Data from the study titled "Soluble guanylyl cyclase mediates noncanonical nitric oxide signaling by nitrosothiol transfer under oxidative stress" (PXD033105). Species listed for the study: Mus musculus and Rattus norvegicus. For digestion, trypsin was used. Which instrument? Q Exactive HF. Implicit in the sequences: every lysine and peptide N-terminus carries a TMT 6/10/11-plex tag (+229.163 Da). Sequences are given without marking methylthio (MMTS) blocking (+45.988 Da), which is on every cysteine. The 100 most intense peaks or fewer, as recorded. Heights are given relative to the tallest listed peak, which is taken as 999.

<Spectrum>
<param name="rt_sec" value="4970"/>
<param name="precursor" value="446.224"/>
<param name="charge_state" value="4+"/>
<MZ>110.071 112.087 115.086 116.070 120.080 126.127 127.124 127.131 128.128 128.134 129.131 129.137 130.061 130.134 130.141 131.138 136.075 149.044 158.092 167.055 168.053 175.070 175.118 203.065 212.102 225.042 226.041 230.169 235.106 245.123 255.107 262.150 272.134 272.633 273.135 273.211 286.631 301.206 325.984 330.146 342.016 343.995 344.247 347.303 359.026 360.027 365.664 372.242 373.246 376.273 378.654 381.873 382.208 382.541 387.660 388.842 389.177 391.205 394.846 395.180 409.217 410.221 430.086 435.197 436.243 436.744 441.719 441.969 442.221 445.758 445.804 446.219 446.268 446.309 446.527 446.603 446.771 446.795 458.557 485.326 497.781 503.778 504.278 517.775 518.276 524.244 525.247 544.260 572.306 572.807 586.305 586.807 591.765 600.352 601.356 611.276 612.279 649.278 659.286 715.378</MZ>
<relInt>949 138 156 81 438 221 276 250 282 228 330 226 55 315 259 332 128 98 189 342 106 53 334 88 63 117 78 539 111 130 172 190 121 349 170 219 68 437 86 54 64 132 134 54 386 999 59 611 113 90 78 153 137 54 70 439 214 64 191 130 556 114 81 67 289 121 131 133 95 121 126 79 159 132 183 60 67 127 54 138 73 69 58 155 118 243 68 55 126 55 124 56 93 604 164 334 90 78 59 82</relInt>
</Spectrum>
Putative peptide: AALDDRYHSDFSR, 99%
Mods: only the fixed ones | Matched intensity: 66% | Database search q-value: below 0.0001
Labelled peaks: 110.071 imm(H) | 112.087 imm(R-NH3) | 120.080 imm(F) | 126.127 reporter | 127.124 reporter | 127.131 reporter | 128.128 reporter | 128.134 reporter | 129.131 reporter | 129.137 reporter | 130.134 reporter | 130.141 reporter | 131.138 reporter | 136.075 imm(Y) | 158.092 y(1)-NH3 | 175.070 int(SD-CO) | 175.118 y(1) | 203.065 int(SD) | 230.169 whole tag | 235.106 int(FS) | 245.123 y(2)-NH3 | 262.150 y(2) | 272.134 int(DR) | 273.211 a(1) | 301.206 b(1) | 344.247 a(2) | 365.664 y(6)-H2O^2 | 372.242 b(2) | 373.246 b(2) isotope | 391.205 b(8)^3 | 394.846 y(9)^3 | 395.180 y(9)^3 isotope | 409.217 y(3) | 410.221 y(3) isotope | 435.197 int(DRY) | 436.243 b(6)^2 | 436.744 b(6)^2 isotope | 441.719 prec-H2O^4 | 441.969 prec-NH3^4 | 442.221 prec-NH3^4 isotope | 446.219 prec^4 | 458.557 b(10)^3 | 485.326 b(3) | 517.775 b(7)^2 | 518.276 b(7)^2 isotope | 524.244 y(4) | 525.247 y(4) isotope | 544.260 int(RYHS) | 586.305 b(8)^2 | 586.807 b(8)^2 isotope | 591.765 y(9)^2 | 600.352 b(4) | 601.356 b(4) isotope | 611.276 y(5) | 612.279 y(5) isotope | 649.278 y(10)^2 | 715.378 b(5)